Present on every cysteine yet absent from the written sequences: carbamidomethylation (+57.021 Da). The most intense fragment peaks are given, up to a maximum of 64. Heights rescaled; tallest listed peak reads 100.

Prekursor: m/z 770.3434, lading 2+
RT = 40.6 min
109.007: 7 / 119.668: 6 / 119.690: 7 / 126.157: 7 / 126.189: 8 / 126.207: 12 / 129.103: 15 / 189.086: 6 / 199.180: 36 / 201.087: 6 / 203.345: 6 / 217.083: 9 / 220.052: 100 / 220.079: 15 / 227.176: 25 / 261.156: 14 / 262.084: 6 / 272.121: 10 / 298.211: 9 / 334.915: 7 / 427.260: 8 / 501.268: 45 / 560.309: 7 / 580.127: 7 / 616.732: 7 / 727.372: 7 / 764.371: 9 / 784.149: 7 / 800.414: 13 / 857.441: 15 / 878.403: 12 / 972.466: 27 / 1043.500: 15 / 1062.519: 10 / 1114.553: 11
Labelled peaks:
261.156,y2
560.309,y5
764.371,y7
878.403,y8
1062.519,y10
217.083,b2
129.103,y1-H2O
189.086,a2
Interpretation: SETCAINGM[Oxidation]ALDNK
ID confidence: fairly high
Other possibilities: none in contention
Molecular formula: C60H102N18O25S2
Calculated monoisotopic mass: 1538.6705 Da
Bonds covered: 6 of 13
Protein's organism: Drosophila melanogaster
Measured neutral mass: 1538.672 Da
Order not shown by the fragments: S1-E2, T3-C4, A5-I6, G8-M9, A10-D12, N13-K14
Probably co-isolated: IIAEAANGPTTPAADK (2+), giving b2 227.176, b3 298.211, y5 501.268, y8 800.414, y9 857.441

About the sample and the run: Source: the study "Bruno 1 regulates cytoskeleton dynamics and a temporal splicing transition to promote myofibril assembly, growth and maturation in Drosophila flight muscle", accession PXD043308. Taxon: Drosophila melanogaster. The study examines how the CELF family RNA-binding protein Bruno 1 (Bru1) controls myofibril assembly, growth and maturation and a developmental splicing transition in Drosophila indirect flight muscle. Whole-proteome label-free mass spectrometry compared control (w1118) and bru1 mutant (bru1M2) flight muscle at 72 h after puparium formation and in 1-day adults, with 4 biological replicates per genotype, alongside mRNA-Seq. Digestion of the proteins employed trypsin. Acquisition details: instrument Q Exactive HF, fragmentation HCD.